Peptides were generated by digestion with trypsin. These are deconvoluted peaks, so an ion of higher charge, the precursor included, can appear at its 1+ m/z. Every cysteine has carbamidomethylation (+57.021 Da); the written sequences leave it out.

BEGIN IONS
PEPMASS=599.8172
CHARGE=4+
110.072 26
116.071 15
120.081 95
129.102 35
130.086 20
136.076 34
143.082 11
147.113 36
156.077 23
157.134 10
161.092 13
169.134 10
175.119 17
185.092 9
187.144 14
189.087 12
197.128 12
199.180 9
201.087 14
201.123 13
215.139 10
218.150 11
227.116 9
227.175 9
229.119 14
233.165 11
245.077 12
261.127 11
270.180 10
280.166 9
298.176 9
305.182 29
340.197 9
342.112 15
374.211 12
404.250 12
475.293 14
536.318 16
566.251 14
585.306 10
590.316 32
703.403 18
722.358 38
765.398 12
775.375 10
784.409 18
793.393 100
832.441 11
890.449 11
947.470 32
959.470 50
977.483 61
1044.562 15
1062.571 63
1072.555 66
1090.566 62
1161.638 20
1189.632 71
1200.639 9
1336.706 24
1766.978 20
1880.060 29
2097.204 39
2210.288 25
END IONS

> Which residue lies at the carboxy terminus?
Lysine, i.e. K.

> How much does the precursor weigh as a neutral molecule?
Result 2395.240 Da; calc: (m/z − 1.00728) × 4.

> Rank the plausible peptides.
RVAEEHAPSIVFIDEIDAVGTK (prob. 99%)

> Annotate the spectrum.
110.072 immonium H | 116.071 y2-NH3++ | 120.081 b2-NH3++ | 129.102 y1-H2O | 130.086 y1-NH3 | 147.113 y1 | 185.092 int(PS) | 201.087 int(AE) | 201.123 int(SI) | 229.119 int(ID) | 245.077 int(DE) | 280.166 int(PSI-H2O) | 298.176 int(PSI) | 305.182 y3 | 404.250 y4 | 475.293 y5 | 590.316 y6 | 703.403 y7 | 722.358 b6 | 765.398 a7 | 793.393 b7 | 832.441 y8 | 890.449 b8 | 947.470 y9 | 959.470 b9-H2O | 977.483 b9 | 1062.571 a10 | 1072.555 b10-H2O | 1090.566 b10 | 1161.638 a11 | 1189.632 b11 | 1336.706 b12

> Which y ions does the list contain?
y1, y3, y4, y5, y6, y7, y8 and y9.

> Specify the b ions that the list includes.
b6, b7, b8, b9, b10, b11 and b12.

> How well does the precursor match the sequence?
The theoretical value, m/z 599.8169, yields a relative error of +0.6 ppm.